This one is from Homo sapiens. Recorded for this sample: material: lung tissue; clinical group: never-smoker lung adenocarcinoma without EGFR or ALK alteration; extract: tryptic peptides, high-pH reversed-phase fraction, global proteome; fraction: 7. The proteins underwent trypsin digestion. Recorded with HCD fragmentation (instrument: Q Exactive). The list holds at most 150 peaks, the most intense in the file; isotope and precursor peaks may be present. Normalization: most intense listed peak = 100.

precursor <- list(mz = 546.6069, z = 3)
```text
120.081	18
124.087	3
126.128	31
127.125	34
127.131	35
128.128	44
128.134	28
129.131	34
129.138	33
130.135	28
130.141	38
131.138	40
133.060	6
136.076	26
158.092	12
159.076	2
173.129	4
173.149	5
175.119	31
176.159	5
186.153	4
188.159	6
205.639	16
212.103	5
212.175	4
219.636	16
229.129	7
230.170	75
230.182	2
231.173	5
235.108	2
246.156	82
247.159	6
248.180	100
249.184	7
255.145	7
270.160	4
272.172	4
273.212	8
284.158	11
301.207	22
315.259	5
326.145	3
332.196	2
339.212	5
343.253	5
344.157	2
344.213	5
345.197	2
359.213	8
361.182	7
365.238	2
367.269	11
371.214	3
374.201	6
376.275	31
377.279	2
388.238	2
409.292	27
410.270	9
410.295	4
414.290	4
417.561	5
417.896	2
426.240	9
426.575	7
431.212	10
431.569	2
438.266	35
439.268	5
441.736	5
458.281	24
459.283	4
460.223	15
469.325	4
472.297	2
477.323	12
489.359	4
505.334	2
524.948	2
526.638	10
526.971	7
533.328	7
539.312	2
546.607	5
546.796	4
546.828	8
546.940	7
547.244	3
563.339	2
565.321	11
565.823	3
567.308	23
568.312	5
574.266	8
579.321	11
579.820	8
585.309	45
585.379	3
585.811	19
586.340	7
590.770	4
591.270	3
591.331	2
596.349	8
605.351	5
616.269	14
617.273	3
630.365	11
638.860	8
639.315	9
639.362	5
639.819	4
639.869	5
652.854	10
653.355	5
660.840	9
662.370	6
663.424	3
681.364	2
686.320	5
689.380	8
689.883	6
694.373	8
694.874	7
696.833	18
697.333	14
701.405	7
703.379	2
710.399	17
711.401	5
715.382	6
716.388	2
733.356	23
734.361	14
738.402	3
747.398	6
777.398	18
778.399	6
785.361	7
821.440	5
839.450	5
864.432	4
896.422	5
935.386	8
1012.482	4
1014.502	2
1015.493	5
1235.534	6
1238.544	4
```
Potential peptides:
#1 (tmt)-IDFGDSARADDAR (prob. 0.99)
PTMs: a TMT 6/10/11-plex tag on the N-terminus; Elemental formula: C65[13C]4H109N20[15N]O25; Calculated monoisotopic mass: 1636.8008 Da; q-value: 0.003
Peak annotations: y1 175.119, y2 246.156, y3 361.182, y8++ 431.212, y11++ 590.770, b1 343.253, b2 458.281, b3 605.351, b4 662.370, b5 777.398, b6 864.432, b10++ 639.315, b11++ 696.833, y1-NH3 158.092, y2-NH3 229.129, y3-NH3 344.157, y6-NH3 686.320, a1 315.259, precursor+++ 546.607, F immonium 120.081, whole tag 230.170, reporter ion 126.128, reporter ion 127.125, reporter ion 127.131, reporter ion 128.128, reporter ion 128.134, reporter ion 129.131, reporter ion 129.138, reporter ion 130.135, reporter ion 130.141, reporter ion 131.138, whole tag iso1 231.173, y2 iso1 247.159, b2 iso1 459.283, precursor+++ iso1 546.940, y11++ iso1 591.270, b10++ iso1 639.819, b11++ iso1 697.333, b5 iso1 778.399